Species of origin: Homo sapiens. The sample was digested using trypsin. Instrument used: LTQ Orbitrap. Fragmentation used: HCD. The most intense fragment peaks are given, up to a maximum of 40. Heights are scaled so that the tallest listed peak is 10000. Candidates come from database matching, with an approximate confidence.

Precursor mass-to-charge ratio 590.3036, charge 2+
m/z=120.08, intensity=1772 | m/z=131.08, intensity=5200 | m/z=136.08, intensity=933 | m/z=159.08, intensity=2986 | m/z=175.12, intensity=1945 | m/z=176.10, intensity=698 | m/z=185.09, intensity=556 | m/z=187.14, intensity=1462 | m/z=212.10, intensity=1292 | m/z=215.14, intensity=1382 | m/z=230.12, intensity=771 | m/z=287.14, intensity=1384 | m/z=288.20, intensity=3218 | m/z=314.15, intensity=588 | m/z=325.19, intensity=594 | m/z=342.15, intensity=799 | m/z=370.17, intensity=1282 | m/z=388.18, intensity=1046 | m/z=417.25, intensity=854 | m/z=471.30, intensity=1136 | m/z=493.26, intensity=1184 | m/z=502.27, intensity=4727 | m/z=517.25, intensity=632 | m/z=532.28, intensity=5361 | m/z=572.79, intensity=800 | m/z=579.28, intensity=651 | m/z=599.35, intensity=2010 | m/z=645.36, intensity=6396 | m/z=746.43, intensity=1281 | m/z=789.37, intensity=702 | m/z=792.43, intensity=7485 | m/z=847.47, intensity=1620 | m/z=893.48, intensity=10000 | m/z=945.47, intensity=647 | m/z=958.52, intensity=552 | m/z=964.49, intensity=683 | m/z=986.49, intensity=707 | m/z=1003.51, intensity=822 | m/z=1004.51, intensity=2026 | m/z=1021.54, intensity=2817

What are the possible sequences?
* SAQTFLS[+27.9949]EIR - very likely

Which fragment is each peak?
120.08 [imm. F]; 131.08 [a2]; 159.08 [b2]; 175.12 [y1]; 212.10 [internal QT-18]; 230.12 [internal QT]; 287.14 [b3]; 288.20 [y2]; 370.17 [b4-18]; 388.18 [b4]; 417.25 [y3]; 502.27 [y8-18^2]; 517.25 [b5-18]; 532.28 [y4]; 645.36 [y5]; 792.43 [y6]; 893.48 [y7]; 1004.51 [y8-17]; 1021.54 [y8]